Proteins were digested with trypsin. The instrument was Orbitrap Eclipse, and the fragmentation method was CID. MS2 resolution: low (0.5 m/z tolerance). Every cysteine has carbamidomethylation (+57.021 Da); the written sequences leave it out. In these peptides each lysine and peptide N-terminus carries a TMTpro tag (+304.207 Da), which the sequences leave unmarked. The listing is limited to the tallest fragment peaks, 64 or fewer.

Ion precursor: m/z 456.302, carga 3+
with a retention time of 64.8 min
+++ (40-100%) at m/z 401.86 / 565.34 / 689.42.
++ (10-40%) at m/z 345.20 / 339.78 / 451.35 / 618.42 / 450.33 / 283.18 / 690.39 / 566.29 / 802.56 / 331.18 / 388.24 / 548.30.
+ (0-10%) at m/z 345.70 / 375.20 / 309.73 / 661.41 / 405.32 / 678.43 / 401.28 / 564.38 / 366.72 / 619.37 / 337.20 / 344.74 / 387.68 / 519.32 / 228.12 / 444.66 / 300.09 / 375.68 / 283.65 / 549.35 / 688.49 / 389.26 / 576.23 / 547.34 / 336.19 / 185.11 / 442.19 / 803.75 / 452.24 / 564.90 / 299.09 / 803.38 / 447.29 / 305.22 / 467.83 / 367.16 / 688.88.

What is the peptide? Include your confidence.
TIVAINK - 99%

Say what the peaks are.
283.18 [y2++]; 339.78 [y3++]; 345.20 [b4++]; 375.20 [y4++]; 401.86 [b5++]; 451.35 [y1]; 452.24 [y1 isotope]; 519.32 [b2]; 548.30 [y2-NH3]; 549.35 [y2-NH3 isotope]; 565.34 [y2]; 566.29 [y2 isotope]; 618.42 [b3]; 619.37 [b3 isotope]; 678.43 [y3]; 689.42 [b4]; 690.39 [b4 isotope]; 802.56 [b5]; 803.38 [b5 isotope]

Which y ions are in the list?
y1, y2, y3 and y4.